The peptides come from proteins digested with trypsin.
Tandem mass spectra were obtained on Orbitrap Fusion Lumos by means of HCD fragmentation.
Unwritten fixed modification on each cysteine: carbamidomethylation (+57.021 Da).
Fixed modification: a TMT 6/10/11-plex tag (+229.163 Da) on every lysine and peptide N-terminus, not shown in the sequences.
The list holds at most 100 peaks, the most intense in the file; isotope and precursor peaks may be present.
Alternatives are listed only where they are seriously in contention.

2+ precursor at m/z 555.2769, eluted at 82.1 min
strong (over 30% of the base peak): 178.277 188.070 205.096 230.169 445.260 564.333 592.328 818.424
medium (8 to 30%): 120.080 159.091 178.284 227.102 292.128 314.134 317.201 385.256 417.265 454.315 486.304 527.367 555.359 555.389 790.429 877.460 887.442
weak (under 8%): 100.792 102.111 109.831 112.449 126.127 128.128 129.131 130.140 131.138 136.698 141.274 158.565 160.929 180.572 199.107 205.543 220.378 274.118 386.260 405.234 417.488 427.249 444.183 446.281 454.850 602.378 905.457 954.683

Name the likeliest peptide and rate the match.
1. SQFPESW: 98%

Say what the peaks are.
{"120.080": "F immonium", "126.127": "tag reporter", "128.128": "tag reporter", "129.131": "tag reporter", "130.140": "tag reporter", "131.138": "tag reporter", "159.091": "W immonium", "199.107": "int(PE-CO)", "205.096": "y1", "227.102": "int(PE)", "230.169": "tag ion", "274.118": "y2-H2O", "292.128": "y2", "314.134": "int(PES)", "317.201": "b1", "417.265": "a2", "427.249": "b2-H2O", "445.260": "b2", "564.333": "a3", "592.328": "b3", "790.429": "a5", "818.424": "b5", "877.460": "a6", "887.442": "b6-H2O", "905.457": "b6"}

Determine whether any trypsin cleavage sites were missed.
The peptide contains none.